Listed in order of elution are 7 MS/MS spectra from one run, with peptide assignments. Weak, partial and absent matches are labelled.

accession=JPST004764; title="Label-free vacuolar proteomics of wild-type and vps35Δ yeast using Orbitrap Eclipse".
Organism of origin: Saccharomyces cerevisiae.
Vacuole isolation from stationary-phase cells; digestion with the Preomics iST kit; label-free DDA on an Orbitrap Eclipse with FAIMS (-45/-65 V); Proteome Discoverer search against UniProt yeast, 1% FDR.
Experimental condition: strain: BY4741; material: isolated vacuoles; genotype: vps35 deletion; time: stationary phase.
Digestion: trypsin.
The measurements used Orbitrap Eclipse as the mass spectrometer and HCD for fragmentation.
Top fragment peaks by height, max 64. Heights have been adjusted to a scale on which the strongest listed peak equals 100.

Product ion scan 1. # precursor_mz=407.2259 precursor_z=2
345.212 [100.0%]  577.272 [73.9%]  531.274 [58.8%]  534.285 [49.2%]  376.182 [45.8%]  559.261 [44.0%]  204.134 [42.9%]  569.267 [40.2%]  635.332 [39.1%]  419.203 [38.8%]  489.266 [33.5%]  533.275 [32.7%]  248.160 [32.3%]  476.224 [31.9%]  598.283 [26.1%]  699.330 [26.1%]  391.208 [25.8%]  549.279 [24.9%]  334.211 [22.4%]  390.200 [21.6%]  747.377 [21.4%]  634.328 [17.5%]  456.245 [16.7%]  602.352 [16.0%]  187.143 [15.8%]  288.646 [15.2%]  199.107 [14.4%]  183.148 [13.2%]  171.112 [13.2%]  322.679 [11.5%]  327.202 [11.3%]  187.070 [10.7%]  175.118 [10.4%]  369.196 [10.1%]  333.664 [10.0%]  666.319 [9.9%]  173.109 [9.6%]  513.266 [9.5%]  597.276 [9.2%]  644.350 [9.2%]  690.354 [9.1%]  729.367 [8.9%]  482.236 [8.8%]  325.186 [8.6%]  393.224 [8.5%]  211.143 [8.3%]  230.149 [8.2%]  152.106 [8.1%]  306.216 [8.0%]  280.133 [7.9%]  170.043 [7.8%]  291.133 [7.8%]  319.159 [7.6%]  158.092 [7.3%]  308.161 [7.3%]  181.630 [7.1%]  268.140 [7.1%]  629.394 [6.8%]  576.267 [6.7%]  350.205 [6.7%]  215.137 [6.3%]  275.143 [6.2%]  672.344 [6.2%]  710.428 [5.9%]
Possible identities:
* NPILGDGK	90%
Modifications: none
Elemental formula: C35H60N10O12
Calculated mass: 812.4392 Da
Mass error: -2.4 ppm
Peak labels:
204.13	y2
308.16	b3-NH3
319.16	y3
325.19	b3
350.21	y7^2
376.18	y4
489.27	y5
602.35	y6

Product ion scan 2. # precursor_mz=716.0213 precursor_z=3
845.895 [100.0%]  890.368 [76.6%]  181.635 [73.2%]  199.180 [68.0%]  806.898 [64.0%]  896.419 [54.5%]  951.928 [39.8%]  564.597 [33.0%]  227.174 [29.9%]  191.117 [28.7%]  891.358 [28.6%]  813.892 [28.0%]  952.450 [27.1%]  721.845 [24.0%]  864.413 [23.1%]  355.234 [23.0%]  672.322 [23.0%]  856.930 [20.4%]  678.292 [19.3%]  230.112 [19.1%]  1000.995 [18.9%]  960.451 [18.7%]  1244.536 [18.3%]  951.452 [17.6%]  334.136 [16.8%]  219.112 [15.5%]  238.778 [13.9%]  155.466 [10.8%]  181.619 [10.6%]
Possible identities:
* LLQTPIDM(ox)SLKPN(deam)DAESEK	90%
Modifications: oxidation on M8 and deamidation on N13
Elemental formula: C91H152N22O35S
Calculated mass: 2145.0511 Da
Mass error: -4.2 ppm
Peak labels:
199.18	a2
227.17	b2
230.11	int QT
355.23	b3
678.29	y6
813.89	y15-CH4SO^2
845.90	y15^2
890.37	y8
896.42	y16^2
951.45	y17-H2O^2
951.93	y17-NH3^2
960.45	y17^2

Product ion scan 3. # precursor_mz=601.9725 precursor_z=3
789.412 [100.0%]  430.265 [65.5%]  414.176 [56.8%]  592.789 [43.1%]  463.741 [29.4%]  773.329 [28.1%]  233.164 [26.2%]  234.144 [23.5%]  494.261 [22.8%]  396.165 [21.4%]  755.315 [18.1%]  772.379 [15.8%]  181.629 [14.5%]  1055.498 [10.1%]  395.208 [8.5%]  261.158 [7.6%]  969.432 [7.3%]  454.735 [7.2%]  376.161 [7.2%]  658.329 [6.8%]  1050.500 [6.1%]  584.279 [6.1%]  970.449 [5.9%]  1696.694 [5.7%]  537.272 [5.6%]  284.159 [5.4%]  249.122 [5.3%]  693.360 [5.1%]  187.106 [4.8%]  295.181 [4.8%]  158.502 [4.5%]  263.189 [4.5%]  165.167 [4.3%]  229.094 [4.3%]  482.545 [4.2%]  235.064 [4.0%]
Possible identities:
* FINNFIFK(cam)NDPSYK	35%
* something else	65%
Peak labels:
233.16	a2
261.16	b2
454.74	y7^2
494.26	y4
658.33	y10^2
772.38	y12^2
1055.50	y8

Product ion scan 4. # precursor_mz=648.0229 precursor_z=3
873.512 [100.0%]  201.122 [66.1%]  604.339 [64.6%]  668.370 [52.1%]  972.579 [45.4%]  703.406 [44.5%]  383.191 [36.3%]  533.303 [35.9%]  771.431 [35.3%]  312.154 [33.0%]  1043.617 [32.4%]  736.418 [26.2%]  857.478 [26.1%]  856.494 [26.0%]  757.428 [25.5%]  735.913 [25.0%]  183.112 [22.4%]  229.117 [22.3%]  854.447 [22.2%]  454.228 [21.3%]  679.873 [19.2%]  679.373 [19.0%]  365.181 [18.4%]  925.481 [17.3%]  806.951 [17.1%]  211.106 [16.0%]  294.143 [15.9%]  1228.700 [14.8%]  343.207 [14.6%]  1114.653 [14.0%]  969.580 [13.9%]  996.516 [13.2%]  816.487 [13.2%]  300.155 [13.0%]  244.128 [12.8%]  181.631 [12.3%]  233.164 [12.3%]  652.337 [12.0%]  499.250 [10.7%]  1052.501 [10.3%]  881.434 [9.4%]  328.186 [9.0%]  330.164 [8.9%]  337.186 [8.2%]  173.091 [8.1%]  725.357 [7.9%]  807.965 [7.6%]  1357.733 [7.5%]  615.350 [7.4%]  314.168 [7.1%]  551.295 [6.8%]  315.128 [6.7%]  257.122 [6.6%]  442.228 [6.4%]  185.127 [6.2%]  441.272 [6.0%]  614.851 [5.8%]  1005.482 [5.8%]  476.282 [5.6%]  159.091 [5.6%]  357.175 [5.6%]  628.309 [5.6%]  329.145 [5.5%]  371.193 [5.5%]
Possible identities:
* EVTAALENAAVGLVAGGK(cam)SK	60%
* EVTAALENAAVGLVAGGKSK(cam)	10%
* something else	30%
The site of the modification is ambiguous.
Peak labels, assuming the first:
173.09	int TA
185.13	int AL
201.12	a2
211.11	b2-H2O
229.12	b2
244.13	int TAA
257.12	int NAA
312.15	b3-H2O
314.17	int ALE
315.13	int ENA
330.16	b3
357.18	int LEN
383.19	b4-H2O
454.23	b5-H2O
476.28	y4
533.30	y5
604.34	y6
614.85	y13^2
615.35	y13^2+i
679.37	y14^2
679.87	y14^2+i
703.41	y7
735.91	y15^2
736.42	y15^2+i
771.43	y16^2
806.95	y17^2
816.49	y8
857.48	y18^2
873.51	y9
881.43	b9-H2O
972.58	y10
1043.62	y11
1114.65	y12
1228.70	y13
1357.73	y14

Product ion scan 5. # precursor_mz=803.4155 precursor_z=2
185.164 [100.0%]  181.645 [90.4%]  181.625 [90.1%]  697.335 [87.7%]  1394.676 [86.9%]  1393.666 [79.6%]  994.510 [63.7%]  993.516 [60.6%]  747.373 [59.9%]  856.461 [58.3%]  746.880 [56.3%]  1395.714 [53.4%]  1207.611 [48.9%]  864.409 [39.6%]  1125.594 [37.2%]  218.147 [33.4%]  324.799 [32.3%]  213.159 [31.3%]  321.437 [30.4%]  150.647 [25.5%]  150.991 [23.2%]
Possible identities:
* IVGEDVHNLFTYAK	99%
Modifications: none
Elemental formula: C74H112N18O22
Calculated mass: 1604.8199 Da
Mass error: -2.1 ppm
Peak labels:
185.16	a2
213.16	b2
218.15	y2
697.34	y12^2
746.88	y13^2
856.46	y7
864.41	b8
993.52	y8
994.51	y8+i
1207.61	y10
1393.67	y12
1394.68	y12+i

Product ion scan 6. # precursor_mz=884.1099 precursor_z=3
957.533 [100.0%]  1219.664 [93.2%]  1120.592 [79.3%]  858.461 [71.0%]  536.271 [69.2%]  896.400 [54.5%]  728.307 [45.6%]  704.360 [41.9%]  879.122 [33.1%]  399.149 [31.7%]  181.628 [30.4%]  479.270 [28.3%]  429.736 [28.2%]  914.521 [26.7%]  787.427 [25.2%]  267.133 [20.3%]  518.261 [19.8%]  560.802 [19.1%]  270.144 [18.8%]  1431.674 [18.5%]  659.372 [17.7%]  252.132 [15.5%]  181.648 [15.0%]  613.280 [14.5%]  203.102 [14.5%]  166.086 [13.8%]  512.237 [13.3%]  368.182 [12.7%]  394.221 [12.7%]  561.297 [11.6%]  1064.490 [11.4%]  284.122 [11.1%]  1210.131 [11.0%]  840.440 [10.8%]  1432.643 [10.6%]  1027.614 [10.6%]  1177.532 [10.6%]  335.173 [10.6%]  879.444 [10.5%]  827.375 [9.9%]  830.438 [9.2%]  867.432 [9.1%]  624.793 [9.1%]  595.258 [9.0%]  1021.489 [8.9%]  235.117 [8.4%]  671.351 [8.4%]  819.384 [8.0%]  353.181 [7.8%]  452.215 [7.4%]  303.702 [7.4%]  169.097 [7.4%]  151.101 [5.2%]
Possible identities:
* KGSVTSVQAVYVPADDLTDPAPATTF	90%
Modifications: none
Elemental formula: C118H184N28O41
Calculated mass: 2649.3174 Da
Mass error: -3.6 ppm
Peak labels:
166.09	y1
169.10	b2-NH3
203.10	int TT
252.13	int PAT-H2O
267.13	y2
270.14	int PAT
284.12	int PAD
368.18	y3
394.22	b8^2
399.15	int PADD
429.74	b9^2
479.27	b10^2
512.24	int PADDL
518.26	y5-H2O
536.27	y5
560.80	b11^2
613.28	int PADDLT
659.37	b7
704.36	y7
787.43	b8
819.38	y8
858.46	b9
957.53	b10
1120.59	b11
1219.66	b12
1431.67	y14

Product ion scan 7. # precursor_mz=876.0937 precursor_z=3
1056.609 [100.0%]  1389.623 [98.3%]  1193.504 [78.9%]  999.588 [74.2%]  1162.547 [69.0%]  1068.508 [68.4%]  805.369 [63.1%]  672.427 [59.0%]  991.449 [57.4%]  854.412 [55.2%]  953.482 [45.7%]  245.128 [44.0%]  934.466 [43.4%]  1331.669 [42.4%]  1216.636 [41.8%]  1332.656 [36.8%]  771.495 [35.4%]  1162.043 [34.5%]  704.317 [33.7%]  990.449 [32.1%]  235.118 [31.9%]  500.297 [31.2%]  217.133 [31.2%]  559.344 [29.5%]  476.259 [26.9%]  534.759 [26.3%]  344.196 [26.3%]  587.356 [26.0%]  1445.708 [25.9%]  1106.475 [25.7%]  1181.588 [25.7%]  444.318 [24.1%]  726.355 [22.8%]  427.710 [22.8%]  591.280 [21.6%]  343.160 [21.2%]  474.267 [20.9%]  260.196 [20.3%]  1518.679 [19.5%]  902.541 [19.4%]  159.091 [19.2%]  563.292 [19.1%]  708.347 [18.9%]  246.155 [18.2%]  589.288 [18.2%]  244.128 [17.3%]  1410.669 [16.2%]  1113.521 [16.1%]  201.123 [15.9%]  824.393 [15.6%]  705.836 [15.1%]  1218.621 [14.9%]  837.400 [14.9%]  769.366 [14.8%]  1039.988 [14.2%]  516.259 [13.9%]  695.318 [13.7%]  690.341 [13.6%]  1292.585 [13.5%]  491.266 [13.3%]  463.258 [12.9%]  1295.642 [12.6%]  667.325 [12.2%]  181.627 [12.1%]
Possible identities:
* PHLQSYQVDLNDC(cam)GPMVLDALLK	90%
Modifications: carbamidomethylation on C13
Elemental formula: C115H184N30O36S2
Calculated mass: 2625.2931 Da
Mass error: -12.9 ppm
Peak labels:
235.12	b2
260.20	y2
343.16	int QVD
344.20	int MVL
427.71	b7^2
444.32	y4
476.26	b4
500.30	y9^2
534.76	b9^2
559.34	y5
563.29	b5
672.43	y6
705.84	b12^2
708.35	b6-H2O
726.36	b6
771.50	y7
854.41	b7
902.54	y8
953.48	b8
999.59	y9
1056.61	y10
1068.51	b9
1181.59	b10
1216.64	y11
1295.64	b11
1331.67	y12
1410.67	b12
1445.71	y13